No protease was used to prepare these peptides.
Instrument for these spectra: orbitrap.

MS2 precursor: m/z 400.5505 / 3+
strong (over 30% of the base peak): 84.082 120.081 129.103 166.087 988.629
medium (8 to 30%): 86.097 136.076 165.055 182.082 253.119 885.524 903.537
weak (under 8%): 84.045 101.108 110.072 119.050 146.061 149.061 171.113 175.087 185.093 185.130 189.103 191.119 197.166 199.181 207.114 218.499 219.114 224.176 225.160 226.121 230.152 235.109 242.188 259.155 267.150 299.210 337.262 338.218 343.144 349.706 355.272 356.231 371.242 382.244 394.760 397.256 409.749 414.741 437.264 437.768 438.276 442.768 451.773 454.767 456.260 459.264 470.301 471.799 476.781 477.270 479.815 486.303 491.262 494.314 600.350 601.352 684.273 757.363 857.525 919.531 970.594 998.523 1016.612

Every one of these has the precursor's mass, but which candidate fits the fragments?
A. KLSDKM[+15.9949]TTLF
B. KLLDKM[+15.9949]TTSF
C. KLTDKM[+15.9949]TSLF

Selected: B, KLLDKM[+15.9949]TTSF. b and y ions matched: 2 for A, 5 for B and 2 for C.

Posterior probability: 0.99
Annotation: 166.087 [y1] | 253.119 [y2] | 242.188 [b2] | 355.272 [b3] | 470.301 [b4] | 235.109 [y2-18] | 224.176 [b2-18] | 225.160 [b2-17] | 337.262 [b3-18] | 414.741 [b7-18^2] | 101.108 [a1] | 84.082 [immonium K-17] | 86.097 [immonium L/I] | 120.081 [immonium F]